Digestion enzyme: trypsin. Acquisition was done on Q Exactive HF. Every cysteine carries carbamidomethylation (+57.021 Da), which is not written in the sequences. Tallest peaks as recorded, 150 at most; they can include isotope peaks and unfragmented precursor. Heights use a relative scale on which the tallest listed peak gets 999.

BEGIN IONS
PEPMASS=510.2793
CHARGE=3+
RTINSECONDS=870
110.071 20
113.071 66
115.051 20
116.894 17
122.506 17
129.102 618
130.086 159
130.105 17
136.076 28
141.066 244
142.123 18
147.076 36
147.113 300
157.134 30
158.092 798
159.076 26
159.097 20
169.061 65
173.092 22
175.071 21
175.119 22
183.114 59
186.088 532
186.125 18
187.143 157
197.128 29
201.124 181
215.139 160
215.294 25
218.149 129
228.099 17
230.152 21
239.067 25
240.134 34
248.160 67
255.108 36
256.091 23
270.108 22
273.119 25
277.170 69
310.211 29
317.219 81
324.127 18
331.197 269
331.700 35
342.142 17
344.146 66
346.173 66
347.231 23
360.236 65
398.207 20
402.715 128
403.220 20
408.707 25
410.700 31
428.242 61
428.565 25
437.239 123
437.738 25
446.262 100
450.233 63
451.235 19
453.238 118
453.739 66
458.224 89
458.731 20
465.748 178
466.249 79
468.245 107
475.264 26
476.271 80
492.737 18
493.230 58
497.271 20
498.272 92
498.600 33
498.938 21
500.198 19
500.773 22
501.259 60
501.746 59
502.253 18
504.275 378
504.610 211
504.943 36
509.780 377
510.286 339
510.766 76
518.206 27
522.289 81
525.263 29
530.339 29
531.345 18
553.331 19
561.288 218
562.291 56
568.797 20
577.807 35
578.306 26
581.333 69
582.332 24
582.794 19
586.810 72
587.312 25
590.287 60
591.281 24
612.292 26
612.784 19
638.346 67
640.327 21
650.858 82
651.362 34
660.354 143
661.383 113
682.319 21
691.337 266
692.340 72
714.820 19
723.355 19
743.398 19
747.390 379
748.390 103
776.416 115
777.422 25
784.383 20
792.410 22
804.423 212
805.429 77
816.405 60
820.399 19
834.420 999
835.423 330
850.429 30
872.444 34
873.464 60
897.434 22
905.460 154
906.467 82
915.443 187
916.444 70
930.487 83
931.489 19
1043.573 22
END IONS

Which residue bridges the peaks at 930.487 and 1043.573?
Between the peaks lies a gap of 113.086, matching leucine or isoleucine (L/I), for which the residue mass is 113.084.

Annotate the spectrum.
y1 +K 147.113, y2 +T 248.160, y3 +V 347.231, y4 +E 476.271, y6 +GK 661.383, y6^2 331.197, y7 +D 776.416, y8 +P 873.464, y8^2 437.239, y9 +G 930.487, y9^2 465.748, y10 +I 1043.573, y10^2 522.289, y11^2 +E 586.810, y12^2 +K 650.858, y1-18 129.102, y1-17 130.086, y2-18 230.152, y11-18^2 577.807, b4-18 468.245, b5-18 581.333, b6-18 638.346, b8-18 850.429, b11-18^2 582.794, a2 201.124, precursor-18^3 504.275, int GPD 270.108, y1-18 iso1 130.105, y6^2 iso1 331.700, y8^2 iso1 437.738, y9^2 iso1 466.249, precursor-18^3 iso1 504.610, precursor-18^3 iso2 504.943, y11-18^2 iso1 578.306, b5-18 iso1 582.332, y11^2 iso1 587.312, y12^2 iso1 651.362, y7 iso1 777.422, y9 iso1 931.489

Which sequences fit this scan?
- EVKEIGPDGKEVTK, very strong

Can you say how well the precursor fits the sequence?
A theoretical m/z of 510.2788 puts the error at +1.1 ppm.